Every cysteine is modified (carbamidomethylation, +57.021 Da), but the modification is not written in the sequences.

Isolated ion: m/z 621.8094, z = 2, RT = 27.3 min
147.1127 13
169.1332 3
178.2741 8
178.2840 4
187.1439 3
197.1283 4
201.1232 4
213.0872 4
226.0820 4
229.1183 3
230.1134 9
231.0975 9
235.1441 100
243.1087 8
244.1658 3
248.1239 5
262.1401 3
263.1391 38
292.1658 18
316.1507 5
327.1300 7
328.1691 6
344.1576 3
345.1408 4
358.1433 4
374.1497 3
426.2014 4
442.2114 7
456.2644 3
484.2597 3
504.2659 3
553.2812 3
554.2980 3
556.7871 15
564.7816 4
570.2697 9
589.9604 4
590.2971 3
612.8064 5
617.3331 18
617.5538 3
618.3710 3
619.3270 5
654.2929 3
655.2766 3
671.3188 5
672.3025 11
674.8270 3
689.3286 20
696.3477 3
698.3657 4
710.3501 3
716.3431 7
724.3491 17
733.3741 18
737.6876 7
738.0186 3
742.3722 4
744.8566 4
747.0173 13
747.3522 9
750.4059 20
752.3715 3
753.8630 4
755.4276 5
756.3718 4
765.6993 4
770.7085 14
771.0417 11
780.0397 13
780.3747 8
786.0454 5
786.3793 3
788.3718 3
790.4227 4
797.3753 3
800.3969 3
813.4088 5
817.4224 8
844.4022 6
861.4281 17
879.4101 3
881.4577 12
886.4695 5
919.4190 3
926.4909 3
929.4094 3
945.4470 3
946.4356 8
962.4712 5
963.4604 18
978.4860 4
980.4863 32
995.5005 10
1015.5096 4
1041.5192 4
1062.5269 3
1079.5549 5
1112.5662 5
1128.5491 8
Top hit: YVYKPVMNQT, fairly confident
Mods: none
Calculated mass: 1241.6114 Da
Matched intensity: 48%
Backbone bonds with an ion: 6 of 9
Termini: one end was not made by the enzyme
Marked peaks: y(2) 248.12, y(6) 689.33, y(7) 817.42, y(8) 980.49, y(9) 1079.55, b(2) 263.14, b(3) 426.20, b(4) 554.30, b(7) 881.46, b(8) 995.50, y(2)-H2O 230.11, y(2)-NH3 231.10, y(3)-H2O 344.16, y(3)-NH3 345.14, y(6)-H2O 671.32, y(6)-NH3 672.30, y(7)-NH3 800.40, y(8)-H2O 962.47, y(8)-NH3 963.46, y(9)-NH3 1062.53, b(9)-H2O 2+ 553.28, a(2) 235.14, precursor-H2O 2+ 612.81, PV-CO internal 169.13, PV internal 197.13, NQ internal 243.11, YK internal 292.17, PVM internal 328.17, MNQ internal 374.15, PVMN internal 442.21, KPVM internal 456.26, PVMNQ internal 570.27

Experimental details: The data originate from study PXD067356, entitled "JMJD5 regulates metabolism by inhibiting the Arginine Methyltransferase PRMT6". The study's record names Homo sapiens and Mus musculus. Conditions of this sample: genotype: JMJD5 catalytically dead mutant. Proteins were subjected to digestion with trypsin. Fragmentation: HCD; instrument: Orbitrap Fusion Lumos.